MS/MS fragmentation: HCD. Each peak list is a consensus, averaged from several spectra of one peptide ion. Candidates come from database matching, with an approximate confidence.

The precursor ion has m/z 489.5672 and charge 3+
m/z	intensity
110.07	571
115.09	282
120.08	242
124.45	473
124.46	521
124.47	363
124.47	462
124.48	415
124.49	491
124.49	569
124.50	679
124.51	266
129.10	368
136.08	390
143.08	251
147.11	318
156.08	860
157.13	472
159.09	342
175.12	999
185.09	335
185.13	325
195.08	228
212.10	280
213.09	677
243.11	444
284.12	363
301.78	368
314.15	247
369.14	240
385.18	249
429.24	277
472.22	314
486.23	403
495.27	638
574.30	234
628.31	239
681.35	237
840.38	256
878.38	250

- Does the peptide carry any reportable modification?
  No, there is none to report.

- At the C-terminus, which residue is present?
  Histidine (H).

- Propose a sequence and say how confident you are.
  AAQGEAVPDAATAASH
Confidence: near certain, 99%

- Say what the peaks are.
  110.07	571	immonium H
115.09	282	a2
120.08	242	n/a
124.45	473	n/a
124.46	521	n/a
124.47	363	n/a
124.47	462	n/a
124.48	415	n/a
124.49	491	n/a
124.49	569	n/a
124.50	679	n/a
124.51	266	n/a
129.10	368	n/a
136.08	390	n/a
143.08	251	b2
147.11	318	n/a
156.08	860	y1
157.13	472	n/a
159.09	342	n/a
175.12	999	n/a
185.09	335	n/a
185.13	325	n/a
195.08	228	n/a
212.10	280	n/a
213.09	677	n/a
243.11	444	y2
284.12	363	int. PDA
301.78	368	n/a
314.15	247	y3
369.14	240	n/a
385.18	249	y4
429.24	277	n/a
472.22	314	n/a
486.23	403	y5
495.27	638	n/a
574.30	234	n/a
628.31	239	y7
681.35	237	n/a
840.38	256	y9
878.38	250	n/a

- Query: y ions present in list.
  y1, y2, y3, y4, y5, y7 and y9.